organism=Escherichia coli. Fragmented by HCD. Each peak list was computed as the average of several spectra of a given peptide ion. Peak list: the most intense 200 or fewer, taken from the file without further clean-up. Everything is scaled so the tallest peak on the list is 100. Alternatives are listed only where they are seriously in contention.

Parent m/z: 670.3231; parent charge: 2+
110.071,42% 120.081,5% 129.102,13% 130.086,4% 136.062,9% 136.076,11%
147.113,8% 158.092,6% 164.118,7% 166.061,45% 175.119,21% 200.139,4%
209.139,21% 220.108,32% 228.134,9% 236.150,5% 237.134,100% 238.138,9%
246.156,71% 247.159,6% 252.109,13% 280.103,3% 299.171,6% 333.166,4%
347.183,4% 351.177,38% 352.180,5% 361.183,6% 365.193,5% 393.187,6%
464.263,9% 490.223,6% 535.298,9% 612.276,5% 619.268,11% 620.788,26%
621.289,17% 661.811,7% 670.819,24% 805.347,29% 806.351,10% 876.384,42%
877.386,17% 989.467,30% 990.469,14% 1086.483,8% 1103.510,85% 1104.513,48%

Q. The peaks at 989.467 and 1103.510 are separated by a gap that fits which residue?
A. Taking the difference yields 114.043, in agreement with asparagine (N), residue mass 114.043.

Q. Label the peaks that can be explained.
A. 110.071 H immonium, 158.092 y(1)-NH3, 175.119 y(1), 200.139 int(NL-CO), 209.139 a(2), 228.134 int(NL), 237.134 b(2), 238.138 b(2) M+1, 246.156 y(2), 247.159 y(2) M+1, 252.109 int(HN), 299.171 int(NLA), 333.166 b(3)-H2O, 351.177 b(3), 352.180 b(3) M+1, 361.183 y(3), 365.193 int(HNL), 464.263 b(4), 490.223 y(4), 535.298 b(5), 612.276 y(10)-NH3²⁺, 619.268 y(5), 620.788 y(10)²⁺, 621.289 y(10)²⁺ M+1, 661.811 prec-NH3²⁺, 805.347 y(6), 806.351 y(6) M+1, 876.384 y(7), 877.386 y(7) M+1, 989.467 y(8), 990.469 y(8) M+1, 1086.483 y(9)-NH3, 1103.510 y(9), 1104.513 y(9) M+1

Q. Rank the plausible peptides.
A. VHNLAWEEDAR [secure, 99%]